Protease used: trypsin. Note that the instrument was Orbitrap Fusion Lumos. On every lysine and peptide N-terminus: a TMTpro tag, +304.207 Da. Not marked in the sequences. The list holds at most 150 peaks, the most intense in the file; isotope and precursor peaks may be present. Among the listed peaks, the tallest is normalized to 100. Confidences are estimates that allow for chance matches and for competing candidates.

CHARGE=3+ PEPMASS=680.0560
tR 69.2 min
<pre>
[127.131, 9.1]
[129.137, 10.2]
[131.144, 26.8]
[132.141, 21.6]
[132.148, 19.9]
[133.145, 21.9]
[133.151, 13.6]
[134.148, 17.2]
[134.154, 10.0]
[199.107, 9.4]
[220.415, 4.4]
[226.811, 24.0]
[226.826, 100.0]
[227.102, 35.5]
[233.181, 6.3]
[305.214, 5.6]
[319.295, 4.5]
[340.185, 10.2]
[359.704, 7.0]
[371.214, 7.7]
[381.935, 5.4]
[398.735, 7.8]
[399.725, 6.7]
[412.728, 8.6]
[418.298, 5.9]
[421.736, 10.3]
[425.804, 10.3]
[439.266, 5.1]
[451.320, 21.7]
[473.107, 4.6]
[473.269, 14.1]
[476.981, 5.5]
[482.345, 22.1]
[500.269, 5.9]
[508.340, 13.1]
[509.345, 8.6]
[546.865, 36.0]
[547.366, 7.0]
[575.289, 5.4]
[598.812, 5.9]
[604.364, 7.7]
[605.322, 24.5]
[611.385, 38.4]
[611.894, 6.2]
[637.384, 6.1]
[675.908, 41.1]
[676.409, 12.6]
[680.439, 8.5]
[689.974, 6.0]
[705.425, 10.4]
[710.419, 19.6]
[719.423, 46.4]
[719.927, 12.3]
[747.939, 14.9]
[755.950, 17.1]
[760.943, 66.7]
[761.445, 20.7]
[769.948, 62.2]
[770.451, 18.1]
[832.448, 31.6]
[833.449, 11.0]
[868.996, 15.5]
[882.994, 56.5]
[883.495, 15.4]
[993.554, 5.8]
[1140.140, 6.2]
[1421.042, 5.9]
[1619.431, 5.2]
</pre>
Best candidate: LKIEEESTPEIAA
Assignment confidence: 99%
Also possible: none close
Elemental formula: C78[13C]14H154N16[15N]4O30
Calculated mass: 2037.1491 Da
Precursor mass error: -1.4 ppm
Backbone bonds with an ion: 9 of 12
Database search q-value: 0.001
Observed mass: 2037.146 Da
Residues whose order the peaks leave open: P9-E10, I11-A13
Assigned peaks:
127.131 → reporter ion
129.137 → reporter ion
131.144 → reporter ion
132.141 → reporter ion
132.148 → reporter ion
133.145 → reporter ion
133.151 → reporter ion
134.148 → reporter ion
134.154 → reporter ion
199.107 → int. TP
227.102 → int. PE
305.214 → whole tag
340.185 → int. PEI
418.298 → b1
425.804 → b2²⁺
482.345 → b3²⁺
500.269 → y5
546.865 → b4²⁺
547.366 → b4²⁺ 13C
611.385 → b5²⁺
675.908 → b6²⁺
676.409 → b6²⁺ 13C
710.419 → b7-H2O²⁺
719.423 → b7²⁺
719.927 → b7²⁺ 13C
760.943 → b8-H2O²⁺
761.445 → b8-H2O²⁺ 13C
769.948 → b8²⁺
770.451 → b8²⁺ 13C
882.994 → b10²⁺
883.495 → b10²⁺ 13C
Another precursor seems to contribute: GQDINLVLNEEGK/3 at m/z 679.72, with y1 451.320, y2 508.340, b3 605.322, y3 637.384, b5 832.448, y6 993.554